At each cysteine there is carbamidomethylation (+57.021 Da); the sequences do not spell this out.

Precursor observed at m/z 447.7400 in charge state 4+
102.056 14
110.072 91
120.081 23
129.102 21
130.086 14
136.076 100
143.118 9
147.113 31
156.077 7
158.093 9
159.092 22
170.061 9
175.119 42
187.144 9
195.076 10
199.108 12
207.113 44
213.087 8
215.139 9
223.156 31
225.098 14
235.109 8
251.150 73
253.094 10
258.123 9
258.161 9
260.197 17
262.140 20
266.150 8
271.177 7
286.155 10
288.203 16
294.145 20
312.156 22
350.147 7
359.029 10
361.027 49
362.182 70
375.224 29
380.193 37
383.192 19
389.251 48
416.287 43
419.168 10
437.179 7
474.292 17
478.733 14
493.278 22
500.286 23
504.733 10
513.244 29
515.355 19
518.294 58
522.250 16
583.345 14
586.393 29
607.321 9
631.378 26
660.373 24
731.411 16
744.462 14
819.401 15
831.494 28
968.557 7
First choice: HLEINPDHSIIETLR as its M+1 isotope - probable, 90%
Mods: none; Chemical formula: C78H127N23O25; Monoisotopic mass: 1785.9373 Da; Share of listed intensity explained: 52%; Cleavages seen: 12 of 14; From protein: Heat shock protein HSP 90-alpha (HSP90AA1, P07900); Protein positions: 633-647; Species: Homo sapiens
Labelled peaks: 102.056 is immonium E; 110.072 is immonium H; 158.093 is y1-NH3; 175.119 is y1; 187.144 is int TL-CO; 213.087 is int PD; 215.139 is int TL; 223.156 is a2; 225.098 is int HS; 251.150 is b2; 253.094 is int DH; 271.177 is y2-NH3; 288.203 is y2; 350.147 is int PDH; 362.182 is b3-H2O; 380.193 is b3; 389.251 is y3; 437.179 is int PDHS; 478.733 is b8^2; 493.278 is b4; 500.286 is y4-H2O; 513.244 is b9-H2O^2; 518.294 is y4; 522.250 is b9^2; 607.321 is b5; 631.378 is y5; 744.462 is y6; 819.401 is b7; 831.494 is y7; 968.557 is y8

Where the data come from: Organism of origin: Homo sapiens. Conditions of this sample: material: ejaculated spermatozoa. The protease used was trypsin. How were the ions fragmented? By HCD.